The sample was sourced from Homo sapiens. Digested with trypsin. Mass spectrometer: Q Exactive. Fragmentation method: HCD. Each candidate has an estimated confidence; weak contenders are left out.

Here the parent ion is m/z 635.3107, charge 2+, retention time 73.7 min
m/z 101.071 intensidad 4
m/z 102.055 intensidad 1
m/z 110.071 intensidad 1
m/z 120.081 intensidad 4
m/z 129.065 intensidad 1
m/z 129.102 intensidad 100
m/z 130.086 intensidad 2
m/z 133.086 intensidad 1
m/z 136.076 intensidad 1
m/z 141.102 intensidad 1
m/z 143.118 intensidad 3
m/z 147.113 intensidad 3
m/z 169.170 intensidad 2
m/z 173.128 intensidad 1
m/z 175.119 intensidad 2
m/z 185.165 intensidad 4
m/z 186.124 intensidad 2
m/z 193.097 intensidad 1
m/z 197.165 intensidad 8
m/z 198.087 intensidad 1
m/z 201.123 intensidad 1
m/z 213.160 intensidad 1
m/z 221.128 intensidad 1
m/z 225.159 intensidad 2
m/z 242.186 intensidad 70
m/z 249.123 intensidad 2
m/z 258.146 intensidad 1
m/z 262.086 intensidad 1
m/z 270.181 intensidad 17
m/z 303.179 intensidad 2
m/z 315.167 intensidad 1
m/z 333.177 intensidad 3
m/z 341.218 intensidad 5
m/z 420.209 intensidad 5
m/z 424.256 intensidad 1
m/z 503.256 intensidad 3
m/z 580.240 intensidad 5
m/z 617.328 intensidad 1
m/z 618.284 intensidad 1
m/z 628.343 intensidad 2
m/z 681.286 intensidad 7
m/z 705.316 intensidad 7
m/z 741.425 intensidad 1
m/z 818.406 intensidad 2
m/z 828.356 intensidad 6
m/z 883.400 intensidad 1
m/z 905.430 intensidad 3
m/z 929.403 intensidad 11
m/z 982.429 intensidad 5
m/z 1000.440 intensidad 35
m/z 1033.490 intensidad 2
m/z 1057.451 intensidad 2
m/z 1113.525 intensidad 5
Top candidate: (cam)-VIATFTC(cam)SGEK (likely)
Measured neutral mass: 1268.607 Da
Peak labels:
* 129.102 = a1+
* 242.186 = a2+
* 1000.440 = y9+
* 270.181 = b2+
* 929.403 = y8+
* 681.286 = y6+
* 828.356 = y7+
* 341.218 = b3+
* 420.209 = y4+
* 580.240 = y5+
* 1113.525 = y10+
* 982.429 = y9-H2O+
* 120.081 = F immonium
* 333.177 = y3+
* 147.113 = y1+
* 130.086 = y1-NH3+
* 249.123 = TF internal
* 424.256 = b4-H2O+
* 221.128 = TF-CO internal
* 262.086 = TC(cam) internal
* 258.146 = y2-H2O+
* 102.055 = E immonium
* 315.167 = y3-H2O+